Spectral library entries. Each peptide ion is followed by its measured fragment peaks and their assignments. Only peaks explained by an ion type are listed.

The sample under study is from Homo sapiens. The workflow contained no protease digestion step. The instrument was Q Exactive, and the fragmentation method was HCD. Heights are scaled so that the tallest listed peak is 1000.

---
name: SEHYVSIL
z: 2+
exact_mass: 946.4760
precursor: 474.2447
mass_to_charge: [72.0815, 84.0449, 86.0970, 102.0553, 110.0716, 132.1020, 173.1284, 189.0870, 201.1237, 217.0821, 354.1407, 517.2048, 616.2719, 685.2934, 703.3040, 798.3764]
RelativeIntensity: [250, 46, 1000, 35, 51, 589, 52, 44, 53, 57, 73, 99, 100, 185, 138, 82]
annotation: ["immonium V", "immonium E-H2O", "immonium L/I", "immonium E", "immonium H", "y1", "internal-SI-CO", "a2", "internal-SI", "b2", "b3", "b4", "b5", "b6-H2O", "b6", "b7-H2O"]
Chance of being right: 99%

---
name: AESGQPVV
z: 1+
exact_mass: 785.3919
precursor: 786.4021
mass_to_charge: [70.0658, 72.0816, 101.0713, 145.0606, 169.1337, 197.1284, 201.0881, 217.1550, 273.1190, 288.1190, 314.2072, 327.1296, 424.2567, 445.2053, 455.1881, 456.1723, 473.1988, 570.2508, 669.3179]
RelativeIntensity: [104, 51, 68, 70, 83, 419, 97, 51, 328, 111, 1000, 41, 23, 41, 137, 73, 358, 36, 117]
annotation: ["immonium P", "immonium V", "immonium Q", "internal-SG", "internal-PV-CO", "internal-PV", "b2", "y2", "internal-SGQ", "b3", "y3", "b4-H2O", "y4-H2O", "a5", "b5-H2O", "b5-NH3", "b5", "b6", "b7"]
Chance of being right: 99%